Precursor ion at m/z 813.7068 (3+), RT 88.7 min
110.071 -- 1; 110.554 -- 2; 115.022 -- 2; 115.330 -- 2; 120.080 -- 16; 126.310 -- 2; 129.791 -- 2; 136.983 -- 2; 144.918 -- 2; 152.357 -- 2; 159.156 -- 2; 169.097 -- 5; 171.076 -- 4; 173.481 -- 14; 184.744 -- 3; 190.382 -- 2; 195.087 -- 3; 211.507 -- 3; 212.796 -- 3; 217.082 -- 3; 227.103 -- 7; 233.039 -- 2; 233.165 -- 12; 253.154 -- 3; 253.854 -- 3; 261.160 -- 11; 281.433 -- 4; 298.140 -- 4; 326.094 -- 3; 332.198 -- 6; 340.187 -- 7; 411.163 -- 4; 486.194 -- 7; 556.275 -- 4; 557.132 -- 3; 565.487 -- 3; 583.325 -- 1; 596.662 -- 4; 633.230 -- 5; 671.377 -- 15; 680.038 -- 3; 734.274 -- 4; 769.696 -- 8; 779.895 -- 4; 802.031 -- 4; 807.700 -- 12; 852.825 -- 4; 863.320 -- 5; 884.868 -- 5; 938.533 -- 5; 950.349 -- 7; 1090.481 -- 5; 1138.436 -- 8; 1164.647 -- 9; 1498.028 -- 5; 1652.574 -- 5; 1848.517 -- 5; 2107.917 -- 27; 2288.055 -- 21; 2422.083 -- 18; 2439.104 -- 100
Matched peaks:
  2439.10 p
  2107.92 y20
  2288.06 b22-H2O
  120.08 Imm-F
  671.38 b6
  807.70 p-H2O 3+
  233.17 a2
  261.16 b2
  1138.44 y11
  340.19 internal PEL
  486.19 y5
  950.35 y9
  332.20 b3
  938.53 b9
  884.87 y17 2+
  633.23 y6
  863.32 y8
  298.14 internal APE
  734.27 y7
  411.16 y4-H2O
  110.07 Imm-H
Shortlist:
1) FLAPELPAVSEFSTSETM(+15.99)GHSAD, 90%
Mods: oxidation on M18
Molecular formula: C106H159N25O39S
Explained intensity: 63%
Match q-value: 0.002
Source protein: Trifunctional enzyme subunit beta, mitochondrial (HADHB, P55084)
Protein positions: 206-228
Protein's organism: Homo sapiens
Neutral mass: 2438.099 Da
Order taken from the database: F1-L2, P4-L6, P7-V9, S10-F12, S13-T14, G19-D23

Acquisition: Biological source: Homo sapiens. Sample details: run type: fraction series; strain: SK-N-MC expressing HLA-A*02:01; material: cells; health: Ewing sarcoma; treatment: untreated; extract: HLA class I peptides (bb7.2 immunoprecipitation); fraction: 4. The analysis was done without digesting the sample with a protease. The instrument in this experiment was Orbitrap Fusion.